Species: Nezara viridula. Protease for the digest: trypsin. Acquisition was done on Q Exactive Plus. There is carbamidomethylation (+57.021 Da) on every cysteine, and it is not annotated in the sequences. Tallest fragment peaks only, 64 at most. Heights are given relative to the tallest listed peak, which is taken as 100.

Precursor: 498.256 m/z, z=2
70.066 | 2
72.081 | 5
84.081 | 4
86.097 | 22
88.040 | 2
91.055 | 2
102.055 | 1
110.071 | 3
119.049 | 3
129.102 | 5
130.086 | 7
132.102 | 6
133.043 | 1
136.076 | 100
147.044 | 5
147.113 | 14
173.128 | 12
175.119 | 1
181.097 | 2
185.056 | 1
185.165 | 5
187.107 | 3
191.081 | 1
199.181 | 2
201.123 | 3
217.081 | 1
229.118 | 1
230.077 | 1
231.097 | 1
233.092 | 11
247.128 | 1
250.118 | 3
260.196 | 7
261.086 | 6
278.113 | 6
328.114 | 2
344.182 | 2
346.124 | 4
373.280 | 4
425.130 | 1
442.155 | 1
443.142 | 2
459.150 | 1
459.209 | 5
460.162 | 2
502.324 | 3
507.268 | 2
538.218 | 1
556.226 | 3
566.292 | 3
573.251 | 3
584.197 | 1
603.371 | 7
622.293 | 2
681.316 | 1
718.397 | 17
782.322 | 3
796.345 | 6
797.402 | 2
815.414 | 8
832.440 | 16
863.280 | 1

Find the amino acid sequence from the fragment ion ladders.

Precursor m/z = 498.256, charge = 2+, neutral mass = 994.497 Da.

y ladder (C-terminus first), start = water + proton (19.018):
y1 147.113: +128.095 = K
y2 260.196: +113.083 = L/I
y3 373.280: +113.084 = L/I
y4 502.324: +129.044 = E
y5 603.371: +101.047 = T
y6 718.397: +115.026 = D
y7 832.440: +114.043 = N
Step from the last y ion to MH+: 163.06 = Y

Record: peptide YNDTELIK, matched; mass 994.497 Da, calculated. The masses do not tell L from I, so that choice is not read from the ladders.

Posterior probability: 99%
Peak labels:
mz,ion
147.11,y1
260.20,y2
373.28,y3
502.32,y4
603.37,y5
718.40,y6
832.44,y7
278.11,b2
129.10,y1-18
130.09,y1-17
815.41,y7-17
261.09,b2-17
250.12,a2
217.08,int DT
230.08,int ND
231.10,int TE
328.11,int DTE-18
344.18,int TEL
346.12,int DTE
459.21,int DTEL
84.08,imm. K-17
86.10,imm. L/I
88.04,imm. D
102.06,imm. E
136.08,imm. Y